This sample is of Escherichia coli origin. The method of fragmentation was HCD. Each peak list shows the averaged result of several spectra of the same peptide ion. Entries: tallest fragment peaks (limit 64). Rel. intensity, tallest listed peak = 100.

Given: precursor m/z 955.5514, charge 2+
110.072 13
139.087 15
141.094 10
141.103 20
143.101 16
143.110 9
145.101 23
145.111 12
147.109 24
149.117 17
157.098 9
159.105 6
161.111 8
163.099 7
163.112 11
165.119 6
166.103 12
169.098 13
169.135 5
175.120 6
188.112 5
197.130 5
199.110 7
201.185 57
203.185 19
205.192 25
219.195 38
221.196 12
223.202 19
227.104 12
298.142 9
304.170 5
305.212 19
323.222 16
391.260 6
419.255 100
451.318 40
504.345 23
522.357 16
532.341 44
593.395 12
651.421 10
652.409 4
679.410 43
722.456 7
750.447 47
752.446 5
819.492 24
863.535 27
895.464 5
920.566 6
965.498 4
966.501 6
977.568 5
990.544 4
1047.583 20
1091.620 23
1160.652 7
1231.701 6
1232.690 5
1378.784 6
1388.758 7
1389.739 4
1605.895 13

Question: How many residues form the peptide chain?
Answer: It has 13 residues.

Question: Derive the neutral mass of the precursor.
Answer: M = (m/z − 1.00728) × 2 = 1909.088 Da.

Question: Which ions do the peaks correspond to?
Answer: 199.110 is int(PE-CO), 227.104 is int(PE), 298.142 is int(PEA), 305.212 is whole tag, 391.260 is a1, 419.255 is b1, 451.318 is y1, 504.345 is a2, 522.357 is y2, 532.341 is b2, 593.395 is y3, 651.421 is a3, 679.410 is b3, 722.456 is a4, 750.447 is b4, 819.492 is y5, 863.535 is b5, 920.566 is b6, 977.568 is b7, 990.544 is y7, 1047.583 is y8, 1091.620 is b8, 1160.652 is y9, 1231.701 is y10, 1232.690 is y10 isotope, 1378.784 is y11, 1388.758 is b11, 1389.739 is b11 isotope

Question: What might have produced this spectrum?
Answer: (+304.21)-NIFAIGGNPEAAK(+304.21) (very high)

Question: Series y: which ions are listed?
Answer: y1, y2, y3, y5, y7, y8, y9, y10 and y11.

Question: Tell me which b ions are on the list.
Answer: b1, b2, b3, b4, b5, b6, b7, b8 and b11.